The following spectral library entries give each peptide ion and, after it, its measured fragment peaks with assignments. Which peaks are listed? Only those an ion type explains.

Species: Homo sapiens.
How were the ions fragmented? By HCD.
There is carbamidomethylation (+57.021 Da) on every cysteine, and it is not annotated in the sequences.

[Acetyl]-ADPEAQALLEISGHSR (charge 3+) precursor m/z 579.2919
<peak mz="110.072" i="60"/> [immonium H]
<peak mz="114.055" i="225"/> [b1]
<peak mz="175.119" i="105"/> [y1]
<peak mz="183.113" i="70"/> [IS-H2O internal]
<peak mz="185.092" i="95"/> [DP-CO internal]
<peak mz="185.129" i="52"/> [AL internal]
<peak mz="199.108" i="256"/> [PE-CO internal]
<peak mz="199.181" i="49"/> [LL-CO internal]
<peak mz="200.103" i="151"/> [AQ internal]
<peak mz="201.123" i="100"/> [IS internal]
<peak mz="213.087" i="94"/> [DP internal]
<peak mz="215.139" i="173"/> [LE-CO internal]
<peak mz="227.103" i="567"/> [PE internal]
<peak mz="227.176" i="39"/> [LL internal]
<peak mz="229.082" i="108"/> [b2]
<peak mz="243.134" i="300"/> [LE internal]
<peak mz="262.152" i="134"/> [y2]
<peak mz="271.140" i="154"/> [AQA internal]
<peak mz="272.136" i="102"/> [y5²⁺]
<peak mz="298.140" i="250"/> [a3]
<peak mz="313.187" i="57"/> [QAL internal]
<peak mz="328.677" i="89"/> [y6²⁺]
<peak mz="342.129" i="109"/> [DPE internal]
<peak mz="384.194" i="79"/> [y7-H2O²⁺]
<peak mz="399.210" i="100"/> [y3]
<peak mz="413.167" i="47"/> [DPEA internal]
<peak mz="426.198" i="224"/> [PEAQ internal]
<peak mz="443.249" i="53"/> [LEIS internal]
<peak mz="449.741" i="56"/> [y8²⁺]
<peak mz="456.232" i="395"/> [y4]
<peak mz="497.237" i="234"/> [PEAQA internal]
<peak mz="503.266" i="40"/> [y14³⁺]
<peak mz="525.253" i="69"/> [y5-H2O]
<peak mz="526.238" i="40"/> [y5-NH3]
<peak mz="541.800" i="42"/> [y10²⁺]
<peak mz="543.264" i="999"/> [y5]
<peak mz="610.320" i="263"/> [PEAQAL internal]
<peak mz="641.348" i="53"/> [y12²⁺]
<peak mz="656.348" i="699"/> [y6]
<peak mz="754.402" i="74"/> [y14²⁺]
<peak mz="767.377" i="108"/> [y7-H2O]
<peak mz="785.390" i="675"/> [y7]
<peak mz="898.475" i="503"/> [y8]
<peak mz="1011.557" i="264"/> [y9]
<peak mz="1082.594" i="219"/> [y10]
Posterior probability: 0.99

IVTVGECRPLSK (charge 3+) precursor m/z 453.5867
<peak mz="102.055" i="95"/> [immonium E]
<peak mz="112.087" i="29"/> [immonium R-NH3]
<peak mz="129.102" i="440"/> [y1-H2O]
<peak mz="130.086" i="179"/> [y1-NH3]
<peak mz="147.113" i="265"/> [y1]
<peak mz="185.165" i="999"/> [a2]
<peak mz="213.160" i="244"/> [b2]
<peak mz="234.145" i="133"/> [y2]
<peak mz="258.145" i="77"/> [TVG internal]
<peak mz="380.712" i="56"/> [y6²⁺]
<peak mz="444.281" i="61"/> [y4]
<peak mz="473.743" i="286"/> [y8²⁺]
<peak mz="503.201" i="59"/> [GECR internal]
<peak mz="523.276" i="208"/> [y9²⁺]
<peak mz="564.795" i="24"/> [y10-H2O²⁺]
<peak mz="573.800" i="270"/> [y10²⁺]
<peak mz="600.383" i="30"/> [y5]
<peak mz="614.326" i="49"/> [y11-H2O²⁺]
<peak mz="623.330" i="53"/> [y11²⁺]
<peak mz="760.411" i="179"/> [y6]
<peak mz="889.451" i="72"/> [y7]
<peak mz="928.464" i="81"/> [y8-H2O]
<peak mz="929.462" i="90"/> [y8-H2O+i]
<peak mz="946.477" i="946"/> [y8]
<peak mz="1045.546" i="98"/> [y9]
Posterior probability: 0.99

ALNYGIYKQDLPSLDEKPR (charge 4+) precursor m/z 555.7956
<peak mz="136.076" i="442"/> [immonium Y]
<peak mz="157.097" i="48"/> [PS-CO internal]
<peak mz="157.134" i="999"/> [a2]
<peak mz="173.129" i="380"/> [SL-CO internal]
<peak mz="175.119" i="173"/> [y1]
<peak mz="183.113" i="56"/> [SL-H2O internal]
<peak mz="183.149" i="77"/> [LP-CO internal]
<peak mz="185.092" i="88"/> [PS internal]
<peak mz="185.129" i="193"/> [b2]
<peak mz="201.124" i="321"/> [SL internal]
<peak mz="211.144" i="72"/> [LP internal]
<peak mz="221.092" i="47"/> [YG internal]
<peak mz="228.135" i="122"/> [LN internal]
<peak mz="244.093" i="59"/> [QD internal]
<peak mz="250.119" i="430"/> [NY-CO internal]
<peak mz="255.145" i="60"/> [y2-NH3]
<peak mz="256.153" i="73"/> [y4-H2O²⁺]
<peak mz="265.158" i="53"/> [y4²⁺]
<peak mz="272.172" i="212"/> [y2]
<peak mz="278.114" i="184"/> [NY internal]
<peak mz="292.166" i="206"/> [YK internal]
<peak mz="299.171" i="99"/> [b3]
<peak mz="334.176" i="46"/> [YGI internal]
<peak mz="335.135" i="151"/> [NYG internal]
<peak mz="357.177" i="78"/> [QDL internal]
<peak mz="372.189" i="57"/> [KQD internal]
<peak mz="400.268" i="194"/> [y3]
<peak mz="413.204" i="81"/> [DLPS internal]
<peak mz="422.730" i="64"/> [y7²⁺]
<peak mz="448.220" i="106"/> [LNYG internal]
<peak mz="471.256" i="384"/> [y8²⁺]
<peak mz="485.270" i="77"/> [KQDL internal]
<peak mz="529.310" i="335"/> [y4]
<peak mz="535.251" i="98"/> [YKQD internal]
<peak mz="644.337" i="433"/> [y5]
<peak mz="713.391" i="63"/> [y12²⁺]
<peak mz="757.421" i="202"/> [y6]
<peak mz="794.918" i="59"/> [y13²⁺]
<peak mz="844.452" i="497"/> [y7]
<peak mz="879.973" i="64"/> [y15²⁺]
<peak mz="923.497" i="93"/> [b8]
<peak mz="941.506" i="900"/> [y8]
<peak mz="1054.592" i="68"/> [y9]
<peak mz="1169.620" i="91"/> [y10]
<peak mz="1297.679" i="58"/> [y11]
Posterior probability: 0.99

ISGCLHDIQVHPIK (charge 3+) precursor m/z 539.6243
<peak mz="129.102" i="334"/> [y1-H2O]
<peak mz="130.086" i="88"/> [y1-NH3]
<peak mz="133.043" i="188"/> [immonium C(cam)]
<peak mz="147.113" i="196"/> [y1]
<peak mz="173.128" i="237"/> [a2]
<peak mz="201.123" i="187"/> [b2]
<peak mz="260.198" i="78"/> [y2]
<peak mz="305.091" i="144"/> [SGC internal]
<peak mz="357.249" i="681"/> [y3]
<peak mz="476.300" i="86"/> [y4-H2O]
<peak mz="494.310" i="135"/> [y4]
<peak mz="543.806" i="213"/> [y9²⁺]
<peak mz="600.348" i="55"/> [y10²⁺]
<peak mz="679.338" i="84"/> [b12²⁺]
<peak mz="680.359" i="87"/> [y11²⁺]
<peak mz="708.874" i="296"/> [y12²⁺]
<peak mz="709.377" i="312"/> [y12²⁺+i]
<peak mz="743.389" i="58"/> [y13-H2O²⁺]
<peak mz="743.884" i="58"/> [y13-H2O²⁺+i]
<peak mz="752.390" i="999"/> [y13²⁺]
<peak mz="783.337" i="118"/> [b7]
<peak mz="834.514" i="112"/> [y7]
<peak mz="949.544" i="247"/> [y8]
<peak mz="1086.606" i="204"/> [y9]
Posterior probability: 0.99